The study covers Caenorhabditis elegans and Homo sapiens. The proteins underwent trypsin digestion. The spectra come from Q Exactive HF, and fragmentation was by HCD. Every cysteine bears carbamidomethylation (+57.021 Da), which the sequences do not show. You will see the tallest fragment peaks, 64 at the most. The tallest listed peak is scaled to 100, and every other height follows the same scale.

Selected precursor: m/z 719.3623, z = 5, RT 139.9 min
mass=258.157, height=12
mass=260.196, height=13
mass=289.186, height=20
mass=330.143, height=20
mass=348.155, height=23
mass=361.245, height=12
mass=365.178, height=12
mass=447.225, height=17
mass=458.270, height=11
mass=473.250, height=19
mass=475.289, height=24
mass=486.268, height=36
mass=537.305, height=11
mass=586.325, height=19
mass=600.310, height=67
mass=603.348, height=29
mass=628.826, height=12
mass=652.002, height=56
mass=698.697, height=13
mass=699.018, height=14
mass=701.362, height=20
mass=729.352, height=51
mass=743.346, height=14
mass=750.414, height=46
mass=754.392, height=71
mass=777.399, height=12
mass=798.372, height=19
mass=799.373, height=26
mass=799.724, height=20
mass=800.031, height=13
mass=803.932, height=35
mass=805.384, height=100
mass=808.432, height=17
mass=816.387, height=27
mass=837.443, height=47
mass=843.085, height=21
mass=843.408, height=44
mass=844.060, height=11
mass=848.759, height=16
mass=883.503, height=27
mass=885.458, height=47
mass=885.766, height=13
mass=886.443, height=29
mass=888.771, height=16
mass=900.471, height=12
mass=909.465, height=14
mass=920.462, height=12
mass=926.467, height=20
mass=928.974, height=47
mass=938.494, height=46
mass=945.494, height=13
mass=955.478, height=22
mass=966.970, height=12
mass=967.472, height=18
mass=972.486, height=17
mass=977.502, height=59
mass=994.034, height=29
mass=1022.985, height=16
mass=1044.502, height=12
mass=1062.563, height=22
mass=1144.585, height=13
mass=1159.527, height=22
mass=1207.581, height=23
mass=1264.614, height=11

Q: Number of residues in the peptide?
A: The peptide has 31 residues.

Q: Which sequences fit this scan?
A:
1) TRVENESLDDFYHGLRPPTADLQTSFQNTLK, probability 99%

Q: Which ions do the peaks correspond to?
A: 258.16 b2, 260.20 y2, 361.25 y3, 365.18 b6^2, 458.27 a4, 475.29 y4, 486.27 b4, 586.33 y5-NH3, 600.31 b5, 603.35 y5, 701.36 a6, 729.35 b6, 750.41 y6, 798.37 b7-H2O, 805.38 b21^3, 816.39 b7, 837.44 y7, 843.09 b22^3, 885.77 b23^3, 888.77 y23^3, 900.47 y16-NH3^2, 926.47 y24^3, 938.49 y8, 955.48 y25^3, 966.97 b16^2, 967.47 b16^2+i, 994.03 y18^2, 1044.50 b9, 1062.56 y19^2, 1159.53 b10, 1207.58 b21^2

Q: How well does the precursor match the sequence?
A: The m/z calculates to 719.3592, so the error is +4.4 ppm.

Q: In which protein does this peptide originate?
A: Mitochondrial Ribosomal Protein, Small (mrps-30, O61818, Caenorhabditis elegans), residues 161 to 191.

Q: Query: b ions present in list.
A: b2, b4, b5, b6, b7, b9, b10, b16, b21, b22 and b23.

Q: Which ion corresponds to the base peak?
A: The signal at m/z 805.384 corresponds to b21^3, namely the first 21 residues (TRVENESLDDFYHGLRPPTAD), charge 3+.